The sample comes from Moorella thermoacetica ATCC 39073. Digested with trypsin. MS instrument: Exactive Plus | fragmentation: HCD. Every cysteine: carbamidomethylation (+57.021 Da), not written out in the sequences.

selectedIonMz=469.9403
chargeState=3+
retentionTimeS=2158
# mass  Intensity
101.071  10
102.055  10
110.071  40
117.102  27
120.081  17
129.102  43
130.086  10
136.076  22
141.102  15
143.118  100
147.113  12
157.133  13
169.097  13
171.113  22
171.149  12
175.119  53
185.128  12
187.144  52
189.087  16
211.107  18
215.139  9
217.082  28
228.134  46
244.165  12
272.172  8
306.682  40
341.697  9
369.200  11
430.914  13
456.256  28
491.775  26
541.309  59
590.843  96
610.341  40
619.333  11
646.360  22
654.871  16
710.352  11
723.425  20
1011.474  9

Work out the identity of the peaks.
175.119 (y1+); 456.256 (y4+); 306.682 (y5++); 491.775 (y9++); 541.309 (y10++); 590.843 (y11++); 654.871 (y12++); 228.134 (b2+); 710.352 (y6-NH3+); 646.360 (y12-NH3++); 211.107 (b2-NH3+); 143.118 (VA-CO internal); 157.133 (AL-CO internal); 171.113 (VA internal); 185.128 (AL internal); 101.071 (immonium Q)

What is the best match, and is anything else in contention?
VQVVAALDRPPSR
Posterior probability: 99%
Other contenders: none